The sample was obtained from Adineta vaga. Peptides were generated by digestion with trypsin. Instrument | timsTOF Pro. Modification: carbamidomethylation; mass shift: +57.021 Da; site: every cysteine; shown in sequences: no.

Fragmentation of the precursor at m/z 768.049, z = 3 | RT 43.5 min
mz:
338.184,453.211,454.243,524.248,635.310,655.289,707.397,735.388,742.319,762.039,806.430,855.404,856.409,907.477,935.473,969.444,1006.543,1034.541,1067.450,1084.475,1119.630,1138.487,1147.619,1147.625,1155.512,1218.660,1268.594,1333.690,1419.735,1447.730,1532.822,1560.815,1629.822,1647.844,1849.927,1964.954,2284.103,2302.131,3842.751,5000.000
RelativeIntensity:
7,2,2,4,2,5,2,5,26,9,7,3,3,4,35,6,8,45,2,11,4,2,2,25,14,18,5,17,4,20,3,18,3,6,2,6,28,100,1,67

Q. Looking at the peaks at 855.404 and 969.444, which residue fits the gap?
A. Gap of 114.040 observed, consistent with residue mass 114.043 for asparagine (N).

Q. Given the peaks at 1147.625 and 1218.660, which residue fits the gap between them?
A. It works out to 71.035, which fits alanine (A) (residue mass 71.037).

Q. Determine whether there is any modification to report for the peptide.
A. No, none to report.

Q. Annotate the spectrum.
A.
y2	338.184
y3	453.211
y4	524.248
y5	655.289
y6	742.319
y7	855.404
y8	969.444
y9	1084.475
y10	1155.512
y11	1268.594
b7	735.388
b8	806.430
b9	935.473
b10	1034.541
b11	1147.625
b12	1218.660
b13	1333.690
b14	1447.730
b15	1560.815
b16	1647.844
b18	1849.927
b19	1964.954
y9-NH3	1067.450
y10-NH3	1138.487
a7	707.397
a9	907.477
a10	1006.543
a11	1119.630
a14	1419.735
a15	1532.822
precursor-H2O^3	762.039
precursor	2302.131
y7+i	856.409

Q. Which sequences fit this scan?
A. VGTRPSHAEVLADNLSMADYR
Reliability: 99%

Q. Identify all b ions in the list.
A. b7, b8, b9, b10, b11, b12, b13, b14, b15, b16, b18 and b19.

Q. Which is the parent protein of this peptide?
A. Malate dehydrogenase (EDS130_LOCUS30466, A0A816ECB9, Adineta ricciae), residues 64 to 84 (shared; other genes: 4).

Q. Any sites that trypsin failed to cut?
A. The peptide contains none.

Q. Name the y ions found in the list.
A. y2, y3, y4, y5, y6, y7, y8, y9, y10 and y11.